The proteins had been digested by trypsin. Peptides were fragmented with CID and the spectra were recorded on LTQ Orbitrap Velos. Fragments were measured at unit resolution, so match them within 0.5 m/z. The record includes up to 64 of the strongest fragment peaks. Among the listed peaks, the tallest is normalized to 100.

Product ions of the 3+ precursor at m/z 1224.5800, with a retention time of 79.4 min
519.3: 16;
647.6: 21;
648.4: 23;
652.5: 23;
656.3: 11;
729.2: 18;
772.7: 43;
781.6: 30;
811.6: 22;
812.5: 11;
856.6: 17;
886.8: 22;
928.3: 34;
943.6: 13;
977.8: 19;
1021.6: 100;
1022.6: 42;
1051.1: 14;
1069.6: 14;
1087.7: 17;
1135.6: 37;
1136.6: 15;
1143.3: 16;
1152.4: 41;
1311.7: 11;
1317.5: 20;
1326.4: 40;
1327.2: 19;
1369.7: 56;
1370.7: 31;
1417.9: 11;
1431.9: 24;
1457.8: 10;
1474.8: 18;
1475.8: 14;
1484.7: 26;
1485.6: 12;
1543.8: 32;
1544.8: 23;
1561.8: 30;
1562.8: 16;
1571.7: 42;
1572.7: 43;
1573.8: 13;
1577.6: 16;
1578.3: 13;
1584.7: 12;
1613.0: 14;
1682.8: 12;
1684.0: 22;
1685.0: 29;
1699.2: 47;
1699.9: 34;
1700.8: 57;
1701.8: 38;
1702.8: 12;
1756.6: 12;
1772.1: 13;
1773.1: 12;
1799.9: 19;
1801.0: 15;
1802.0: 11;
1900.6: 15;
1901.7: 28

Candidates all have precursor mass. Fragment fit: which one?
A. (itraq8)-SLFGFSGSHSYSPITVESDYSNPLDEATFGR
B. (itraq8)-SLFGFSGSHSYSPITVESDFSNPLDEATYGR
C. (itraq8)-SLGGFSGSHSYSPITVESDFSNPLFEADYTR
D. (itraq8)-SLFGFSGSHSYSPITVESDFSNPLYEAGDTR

D - (itraq8)-SLFGFSGSHSYSPITVESDFSNPLYEAGDTR. b and y ions matched to peaks: 20 for A, 24 for B, 3 for C and 29 for D.

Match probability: 99%
Identified fragments:
y_9 1021.6
y_15 1700.8
y_12 1369.7
b_29++ 1699.2
y_14 iso1 1572.7
y_14 1571.7
y_9 iso1 1022.6
b_19++ 1152.4
b_22++ 1326.4
y_15 iso1 1701.8
y_10 1135.6
b_12-H2O 1543.8
y_12 iso1 1370.7
b_12++ 781.6
b_12 1561.8
y_13 1484.7
b_12-H2O iso1 1544.8
b_3 652.5
y_6 648.4
y_7 811.6
b_14++ 886.8
y_16 1799.9
b_11 1474.8
b_5 856.6
b_8 1087.7
b_12 iso1 1562.8
b_26++ 1577.6
y_5 519.3
b_19-H2O++ 1143.3
y_16 iso1 1801.0
y_10 iso1 1136.6
b_8-H2O 1069.6
b_27++ 1613.0
b_11 iso1 1475.8
b_17++ 1051.1
b_6 943.6
y_13 iso1 1485.6
y_15-H2O 1682.8
y_29++ 1584.7
b_10 1311.7
b_10++ 656.3
y_7 iso1 812.5